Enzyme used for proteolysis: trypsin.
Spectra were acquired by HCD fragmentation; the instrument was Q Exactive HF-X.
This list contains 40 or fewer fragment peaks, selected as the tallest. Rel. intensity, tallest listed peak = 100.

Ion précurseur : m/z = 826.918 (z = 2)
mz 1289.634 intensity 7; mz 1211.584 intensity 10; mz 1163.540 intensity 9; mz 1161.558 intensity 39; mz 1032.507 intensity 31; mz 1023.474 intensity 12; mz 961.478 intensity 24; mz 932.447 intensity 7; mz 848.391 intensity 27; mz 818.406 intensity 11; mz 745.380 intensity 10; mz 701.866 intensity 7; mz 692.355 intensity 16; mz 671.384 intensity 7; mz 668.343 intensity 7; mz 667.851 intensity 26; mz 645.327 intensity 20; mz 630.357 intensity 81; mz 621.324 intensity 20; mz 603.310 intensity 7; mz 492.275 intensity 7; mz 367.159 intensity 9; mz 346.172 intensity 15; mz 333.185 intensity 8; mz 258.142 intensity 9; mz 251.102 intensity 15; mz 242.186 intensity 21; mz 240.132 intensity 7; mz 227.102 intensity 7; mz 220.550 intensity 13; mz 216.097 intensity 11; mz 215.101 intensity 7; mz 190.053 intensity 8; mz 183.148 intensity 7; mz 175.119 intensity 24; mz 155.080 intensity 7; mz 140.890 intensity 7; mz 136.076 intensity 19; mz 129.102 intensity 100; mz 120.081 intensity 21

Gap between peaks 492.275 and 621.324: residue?
That is a gap of 129.049, so it matches glutamate (E) (residue mass 129.043).

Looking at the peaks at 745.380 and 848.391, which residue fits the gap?
Gap of 103.011 observed, consistent with residue mass 103.009 for cysteine (C).

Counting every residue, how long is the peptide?
Its length is 15 residues.

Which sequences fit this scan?
YSLKEALCDPTVASR
Probability: 0.99
Alternatives: nothing close

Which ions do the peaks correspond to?
  136.076 Imm-Y
  175.119 y1+
  240.132 int. KE-H2O
  242.186 int. LK
  251.102 b2+
  258.142 int. KE
  333.185 y3+
  346.172 b3-H2O+
  492.275 b4+
  603.310 b5-H2O+
  621.324 b5+
  630.357 y6+
  645.327 y12++
  692.355 b6+
  701.866 y13++
  745.380 y7+
  818.406 precursor-NH3++
  848.391 y8+
  961.478 y9+
  1023.474 b9+
  1032.507 y10+
  1161.558 y11+
  1289.634 y12+

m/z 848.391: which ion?
What appears at m/z 848.391 is y8+, namely the last 8 residues (CDPTVASR), charge 1+.

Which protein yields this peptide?
Protein pelota homolog (PELO, Q9BRX2), residues 251 to 265.

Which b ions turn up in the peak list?
b2, b4, b5, b6 and b9.

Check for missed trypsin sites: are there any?
1 missed: after K4.